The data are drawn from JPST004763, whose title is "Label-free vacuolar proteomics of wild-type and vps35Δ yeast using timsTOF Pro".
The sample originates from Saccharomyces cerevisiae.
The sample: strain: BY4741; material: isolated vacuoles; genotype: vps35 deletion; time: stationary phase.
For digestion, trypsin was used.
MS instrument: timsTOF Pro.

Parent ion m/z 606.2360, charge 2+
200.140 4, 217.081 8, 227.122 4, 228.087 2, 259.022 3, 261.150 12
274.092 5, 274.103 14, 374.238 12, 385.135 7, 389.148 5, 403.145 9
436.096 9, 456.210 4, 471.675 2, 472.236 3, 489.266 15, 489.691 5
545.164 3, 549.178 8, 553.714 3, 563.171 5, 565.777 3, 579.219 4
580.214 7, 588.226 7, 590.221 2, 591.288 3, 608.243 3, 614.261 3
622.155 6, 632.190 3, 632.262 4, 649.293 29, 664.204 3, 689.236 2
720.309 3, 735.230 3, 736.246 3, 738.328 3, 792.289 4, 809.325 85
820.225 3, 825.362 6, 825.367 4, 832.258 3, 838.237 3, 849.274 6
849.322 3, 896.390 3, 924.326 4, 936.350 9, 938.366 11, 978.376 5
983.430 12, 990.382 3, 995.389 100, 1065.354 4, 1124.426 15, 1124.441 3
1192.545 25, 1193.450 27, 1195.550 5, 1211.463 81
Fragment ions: 374.238 (y3+ +LNK), 489.266 (y4+ +D), 649.293 (y5+ +C[Carbamidomethyl]), 809.325 (y6+ +C[Carbamidomethyl]), 938.366 (y7+ +E), 995.389 (y8+ +G), 1124.441 (y9+ +E), 217.081 (b2+ +SE), 274.103 (b3+ +G), 403.145 (b4+ +E), 563.171 (b5+ +C[Carbamidomethyl]), 838.237 (b7+ +C[Carbamidomethyl]D), 1065.354 (b9+ +LN), 472.236 (y4-NH3+), 632.262 (y5-NH3+), 792.289 (y6-NH3+), 489.691 (y8-NH3++), 553.714 (y9-H2O++), 385.135 (b4-H2O+), 545.164 (b5-H2O+), 820.225 (b7-H2O+), 1211.463 (parent+), 389.148 (internal C[Carbamidomethyl]DL), 436.096 (internal C[Carbamidomethyl]C[Carbamidomethyl]D), 549.178 (internal C[Carbamidomethyl]C[Carbamidomethyl]DL)
ID: SEGEC[Carbamidomethyl]C[Carbamidomethyl]DLNK
Confidence: confident, 99%
Elemental formula: C45H74N14O21S2; Theoretical neutral mass: 1210.4594 Da; Mass error: -1.6 ppm; Cleavages seen: 8 of 9; Neutral mass: 1210.457 Da